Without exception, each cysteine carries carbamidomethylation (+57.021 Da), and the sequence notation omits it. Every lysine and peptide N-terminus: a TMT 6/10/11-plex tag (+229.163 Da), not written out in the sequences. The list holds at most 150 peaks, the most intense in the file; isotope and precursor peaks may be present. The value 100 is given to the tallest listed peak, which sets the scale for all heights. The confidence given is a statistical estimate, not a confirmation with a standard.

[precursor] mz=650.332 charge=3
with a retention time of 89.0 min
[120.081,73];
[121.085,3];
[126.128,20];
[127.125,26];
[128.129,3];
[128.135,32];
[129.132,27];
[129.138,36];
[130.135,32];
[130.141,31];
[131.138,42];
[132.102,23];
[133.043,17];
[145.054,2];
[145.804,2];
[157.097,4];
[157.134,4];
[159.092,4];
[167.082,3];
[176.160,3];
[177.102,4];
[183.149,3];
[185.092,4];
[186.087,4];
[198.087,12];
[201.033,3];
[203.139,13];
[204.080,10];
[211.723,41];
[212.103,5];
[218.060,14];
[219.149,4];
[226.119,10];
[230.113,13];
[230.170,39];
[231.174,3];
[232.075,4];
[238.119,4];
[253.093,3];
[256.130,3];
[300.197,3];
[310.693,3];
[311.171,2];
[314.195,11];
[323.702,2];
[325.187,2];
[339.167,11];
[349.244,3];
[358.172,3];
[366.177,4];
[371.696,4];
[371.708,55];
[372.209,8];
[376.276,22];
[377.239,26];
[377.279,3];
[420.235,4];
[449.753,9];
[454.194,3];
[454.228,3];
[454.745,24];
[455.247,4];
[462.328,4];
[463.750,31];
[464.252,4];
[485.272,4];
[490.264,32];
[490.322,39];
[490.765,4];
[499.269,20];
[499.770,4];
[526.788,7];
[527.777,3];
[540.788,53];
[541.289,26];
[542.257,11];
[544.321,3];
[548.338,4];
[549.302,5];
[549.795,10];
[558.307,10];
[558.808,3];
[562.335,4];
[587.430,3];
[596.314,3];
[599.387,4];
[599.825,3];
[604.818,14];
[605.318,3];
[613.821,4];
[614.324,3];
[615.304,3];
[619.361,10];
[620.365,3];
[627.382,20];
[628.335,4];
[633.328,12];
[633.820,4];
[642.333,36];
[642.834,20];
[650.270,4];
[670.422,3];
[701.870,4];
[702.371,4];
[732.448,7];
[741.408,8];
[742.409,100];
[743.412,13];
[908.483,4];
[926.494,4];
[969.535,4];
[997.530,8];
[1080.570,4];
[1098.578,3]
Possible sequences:
* FLHDPSATQGFVGCAL (prob. 99%)
Mods: only the fixed ones; Chemical formula: C85[13C]4H134N21[15N]O25S; Backbone bonds with an ion: 12 of 15; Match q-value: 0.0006; Termini: one end was not made by the enzyme; Residues the ladder does not order: F11-C14
Annotation:
Imm-F	120.08
Imm-F iso1	121.09
tag reporter	126.13
tag reporter	127.13
tag reporter	128.13
tag reporter	128.14
tag reporter	129.13
tag reporter	129.14
tag reporter	130.14
tag reporter	130.14
tag reporter	131.14
y1	132.10
Imm-C(cam)	133.04
VG internal	157.10
PS-H2O internal	167.08
PS internal	185.09
QG internal	186.09
y2	203.14
CA-CO internal	204.08
TQ-H2O internal	212.10
GC internal	218.06
TQ internal	230.11
tag ion	230.17
tag ion iso1	231.17
CA internal	232.08
PSA-H2O internal	238.12
HD internal	253.09
PSA internal	256.13
b3 2+	314.20
a1	349.24
ATQG internal	358.17
LHD internal	366.18
b4 2+	371.71
b4 2+ iso1	372.21
b1	377.24
b5 2+	420.24
b6-H2O 2+	454.75
b6-H2O 2+ iso1	455.25
a2	462.33
b6 2+	463.75
b6 2+ iso1	464.25
b7-H2O 2+	490.26
b2	490.32
b7-H2O 2+ iso1	490.77
b7 2+	499.27
b7 2+ iso1	499.77
b8-H2O 2+	540.79
b8-H2O 2+ iso1	541.29
PSATQG internal	542.26
b8 2+	549.80
a3	599.39
b9-H2O 2+	604.82
b9-H2O 2+ iso1	605.32
b9 2+	613.82
b9 2+ iso1	614.32
b3	627.38
b10-H2O 2+	633.33
b10-NH3 2+	633.82
b10 2+	642.33
b10 2+ iso1	642.83
b4	742.41
b4 iso1	743.41
b6-H2O	908.48
b6	926.49
a7	969.54
b7	997.53
b8-H2O	1080.57
b8	1098.58

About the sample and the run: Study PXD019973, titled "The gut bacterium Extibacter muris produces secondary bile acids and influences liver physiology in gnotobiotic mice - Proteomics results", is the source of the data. Sample organism: Mus musculus. Sample conditions: material: liver. Proteins were subjected to digestion with trypsin. For these measurements the instrument was Q Exactive HF.